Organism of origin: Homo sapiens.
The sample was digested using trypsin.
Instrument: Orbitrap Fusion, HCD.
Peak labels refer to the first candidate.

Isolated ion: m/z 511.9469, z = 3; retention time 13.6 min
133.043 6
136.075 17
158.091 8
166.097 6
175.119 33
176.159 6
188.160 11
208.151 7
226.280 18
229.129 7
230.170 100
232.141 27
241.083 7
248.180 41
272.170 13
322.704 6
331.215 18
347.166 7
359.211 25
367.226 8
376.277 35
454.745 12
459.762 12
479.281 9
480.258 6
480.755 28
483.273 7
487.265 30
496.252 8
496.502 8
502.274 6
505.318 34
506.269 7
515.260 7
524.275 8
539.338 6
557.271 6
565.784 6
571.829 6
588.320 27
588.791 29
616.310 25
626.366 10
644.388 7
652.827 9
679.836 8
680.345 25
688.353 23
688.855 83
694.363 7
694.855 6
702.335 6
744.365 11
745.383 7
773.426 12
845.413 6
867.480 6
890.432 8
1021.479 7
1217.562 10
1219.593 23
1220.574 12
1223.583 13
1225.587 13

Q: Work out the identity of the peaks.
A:
230.17	intact tag
322.70	y3-NH3^2+
331.22	y3^2+
359.21	b1
376.28	y1
459.76	y5^2+
487.27	b2
505.32	y2
506.27	precursor-NH3^3+
515.26	b6^2+
524.28	y6^2+
588.32	y7^2+
616.31	b3
644.39	y3-NH3
744.37	b4
773.43	y4-NH3

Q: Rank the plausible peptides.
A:
#1 [TMT6plex]-EQEQEREK[TMT6plex] - very strong

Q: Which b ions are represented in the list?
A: b1, b2, b3, b4 and b6.

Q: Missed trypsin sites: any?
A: Yes; the enzyme missed 1, after R6.